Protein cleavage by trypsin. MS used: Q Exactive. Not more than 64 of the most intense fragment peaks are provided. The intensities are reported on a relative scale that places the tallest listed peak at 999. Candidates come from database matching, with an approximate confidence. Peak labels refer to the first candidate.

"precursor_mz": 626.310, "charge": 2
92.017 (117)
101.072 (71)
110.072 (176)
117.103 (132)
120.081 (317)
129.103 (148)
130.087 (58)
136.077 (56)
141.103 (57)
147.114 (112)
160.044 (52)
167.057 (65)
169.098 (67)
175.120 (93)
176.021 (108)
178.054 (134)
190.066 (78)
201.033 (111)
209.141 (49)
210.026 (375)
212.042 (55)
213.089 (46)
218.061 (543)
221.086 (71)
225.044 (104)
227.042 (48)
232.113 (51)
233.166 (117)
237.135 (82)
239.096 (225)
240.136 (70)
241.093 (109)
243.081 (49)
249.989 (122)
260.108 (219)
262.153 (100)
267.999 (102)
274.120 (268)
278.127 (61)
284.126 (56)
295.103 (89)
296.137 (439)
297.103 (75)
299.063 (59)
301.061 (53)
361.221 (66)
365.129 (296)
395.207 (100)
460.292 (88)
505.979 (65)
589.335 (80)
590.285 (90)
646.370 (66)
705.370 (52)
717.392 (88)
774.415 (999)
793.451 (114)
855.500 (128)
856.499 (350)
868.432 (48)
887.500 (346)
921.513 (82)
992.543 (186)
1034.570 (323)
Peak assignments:
175.12	y1
262.15	y2
361.22	y3
460.29	y4
589.34	y5
717.39	y6
774.42	y7
887.50	y8
1034.57	y9
218.06	b2
365.13	b3
190.07	a2
101.07	immonium Q
120.08	immonium F
What it could be:
1. GC(cam)FIGQEVVSR	confident
PTMs: carbamidomethylation on C2
Calculated mass: 1250.6078 Da
Intensity explained: 38%
Bond coverage: 9 of 10
Precursor neutral mass: 1250.605 Da
Residues whose order the peaks leave open: G1-C2